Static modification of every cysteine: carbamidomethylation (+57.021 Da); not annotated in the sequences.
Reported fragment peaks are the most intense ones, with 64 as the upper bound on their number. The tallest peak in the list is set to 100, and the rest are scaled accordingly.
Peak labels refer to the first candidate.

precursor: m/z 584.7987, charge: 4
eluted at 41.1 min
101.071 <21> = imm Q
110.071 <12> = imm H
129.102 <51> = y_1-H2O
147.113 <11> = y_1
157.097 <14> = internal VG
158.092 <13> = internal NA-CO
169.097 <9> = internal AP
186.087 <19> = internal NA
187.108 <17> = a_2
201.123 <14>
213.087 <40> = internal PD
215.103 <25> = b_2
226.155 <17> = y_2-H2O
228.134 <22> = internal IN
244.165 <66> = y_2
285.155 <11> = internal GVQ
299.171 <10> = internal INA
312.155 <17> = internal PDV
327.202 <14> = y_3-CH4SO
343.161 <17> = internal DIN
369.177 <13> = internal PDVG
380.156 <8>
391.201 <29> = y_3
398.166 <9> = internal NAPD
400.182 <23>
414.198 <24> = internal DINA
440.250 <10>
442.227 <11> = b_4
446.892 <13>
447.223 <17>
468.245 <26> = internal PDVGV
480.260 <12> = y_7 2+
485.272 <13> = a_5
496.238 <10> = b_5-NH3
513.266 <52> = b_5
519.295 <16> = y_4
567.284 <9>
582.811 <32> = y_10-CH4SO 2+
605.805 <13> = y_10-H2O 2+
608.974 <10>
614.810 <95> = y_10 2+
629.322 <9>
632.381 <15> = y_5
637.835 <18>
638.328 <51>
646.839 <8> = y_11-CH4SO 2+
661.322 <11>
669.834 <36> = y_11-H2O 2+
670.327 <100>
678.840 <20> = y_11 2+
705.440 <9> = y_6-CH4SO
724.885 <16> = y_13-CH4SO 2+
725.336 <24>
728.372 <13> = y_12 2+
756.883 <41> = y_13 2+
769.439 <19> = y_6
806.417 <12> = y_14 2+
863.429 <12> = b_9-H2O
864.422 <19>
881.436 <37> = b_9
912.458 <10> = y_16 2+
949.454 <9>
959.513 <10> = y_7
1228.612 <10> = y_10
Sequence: VDINAPDVGVQGPDW[Trp->Kynurenin]HLKM[Oxidation]PK
Reliability: good
Modified residues: oxidation to kynurenine on W15 and oxidation on M19; Precursor error: +1.1 ppm; Cleavages seen: 15 of 20; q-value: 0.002; Taxon: Homo sapiens; Order not fixed by the main ion series: V1-D2, I3-N4, P6-D7, G12-D14

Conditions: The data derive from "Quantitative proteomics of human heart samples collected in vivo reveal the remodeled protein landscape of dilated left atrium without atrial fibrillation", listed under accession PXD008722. Sample species: Homo sapiens. The sample: material: right atrium biopsy; clinical group: mitral valve regurgitation; fraction: 11. The proteins underwent trypsin digestion. These are HCD spectra acquired on Q Exactive.